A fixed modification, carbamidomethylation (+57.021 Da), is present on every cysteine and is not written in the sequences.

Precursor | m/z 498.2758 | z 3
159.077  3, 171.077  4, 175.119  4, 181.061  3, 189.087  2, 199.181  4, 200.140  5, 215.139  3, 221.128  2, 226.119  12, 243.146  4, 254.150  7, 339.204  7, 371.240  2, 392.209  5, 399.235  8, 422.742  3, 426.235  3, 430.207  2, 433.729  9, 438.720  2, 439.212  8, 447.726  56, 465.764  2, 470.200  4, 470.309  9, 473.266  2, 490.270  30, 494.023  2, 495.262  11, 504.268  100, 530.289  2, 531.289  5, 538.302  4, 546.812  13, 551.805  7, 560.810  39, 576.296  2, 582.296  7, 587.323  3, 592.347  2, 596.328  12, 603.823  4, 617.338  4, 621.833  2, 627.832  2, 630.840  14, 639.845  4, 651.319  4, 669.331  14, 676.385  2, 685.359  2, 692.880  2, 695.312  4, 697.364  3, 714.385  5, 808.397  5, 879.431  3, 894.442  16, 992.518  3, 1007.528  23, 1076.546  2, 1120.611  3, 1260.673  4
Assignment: KASSAHSPQLIASVP (almost certain, 99%)
Calculated mass: 1491.8045 Da; Explained intensity: 68%; Bonds covered: 9 of 14; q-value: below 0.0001; Stretches of unproven order: K1-A2, S4-H6, P8-Q9, V14-P15
Ions assigned: 504.27 = b10 2+, 447.73 = b9 2+, 560.81 = b11 2+, 1007.53 = b10, 894.44 = b9, 669.33 = b7, 630.84 = b13-H2O 2+, 226.12 = int(PQ), 596.33 = b12 2+, 495.26 = b10-H2O 2+, 439.21 = b9-NH3 2+, 582.30 = b6, 551.81 = b11-H2O 2+, 339.20 = int(PQL), 200.14 = b2, 639.85 = b13 2+, 603.82 = y12 2+, 651.32 = b7-H2O, 1260.67 = b13-H2O, 215.14 = y2, 426.24 = int(SPQL), 159.08 = int(AS), 1120.61 = b11, 587.32 = b12-H2O 2+, 438.72 = b9-H2O 2+

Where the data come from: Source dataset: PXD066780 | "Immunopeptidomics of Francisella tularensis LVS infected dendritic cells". Digestion: none; peptides measured without protease treatment. Source instrument: Q Exactive.